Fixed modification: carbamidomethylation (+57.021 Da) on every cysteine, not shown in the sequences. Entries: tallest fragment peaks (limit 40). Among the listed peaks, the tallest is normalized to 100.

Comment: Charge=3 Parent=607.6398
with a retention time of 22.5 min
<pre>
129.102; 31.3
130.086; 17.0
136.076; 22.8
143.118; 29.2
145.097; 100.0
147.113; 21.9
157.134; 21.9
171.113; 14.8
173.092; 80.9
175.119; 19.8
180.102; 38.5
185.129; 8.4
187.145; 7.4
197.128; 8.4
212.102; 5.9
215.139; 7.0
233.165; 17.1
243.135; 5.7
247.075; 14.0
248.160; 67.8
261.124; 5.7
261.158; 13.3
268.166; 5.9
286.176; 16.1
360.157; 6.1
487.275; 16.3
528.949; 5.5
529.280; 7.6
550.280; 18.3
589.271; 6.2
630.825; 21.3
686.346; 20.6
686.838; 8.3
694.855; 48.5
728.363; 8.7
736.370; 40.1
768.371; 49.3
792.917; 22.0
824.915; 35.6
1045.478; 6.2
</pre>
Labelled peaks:
147.113  y1 +K
248.160  y2 +T
630.825  y10^2
694.855  y11^2 +Q
768.371  y12^2 +M[Oxidation]
824.915  y13^2 +L
550.280  y13^3
173.092  b2 +TA
286.176  b3 +L
129.102  y1-H2O
130.086  y1-NH3
180.102  y3-H2O^2
686.346  y11-NH3^2
736.370  y12-CH4SO^2
792.917  y13-CH4SO^2
268.166  b3-H2O
145.097  a2
157.134  internal AL-CO
185.129  internal AL
215.139  internal EL-CO
243.135  internal EL
261.124  internal LM[Oxidation]
Possible sequences:
* TALM[Oxidation]QNELIREEETK: probable, 90%
Formula: C75H129N21O29S | Theoretical neutral mass: 1819.8986 Da | Mass error: -0.6 ppm | Matched intensity: 76% | Cleavages seen: 6 of 14 | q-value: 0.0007 | Protein match: DUF1302 domain-containing protein (MXAN_2659, Q1D8Z5) | Species: Myxococcus xanthus | Neutral mass: 1819.898 Da | Order not fixed by the main ion series: T1-A2, N6-E13

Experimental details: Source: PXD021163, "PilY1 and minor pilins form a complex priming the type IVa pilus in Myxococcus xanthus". Sample species: Myxococcus xanthus DK 1622. Sample conditions: strain: DK1622 derivative. The enzyme used for digestion was trypsin. The spectra were recorded on Q Exactive.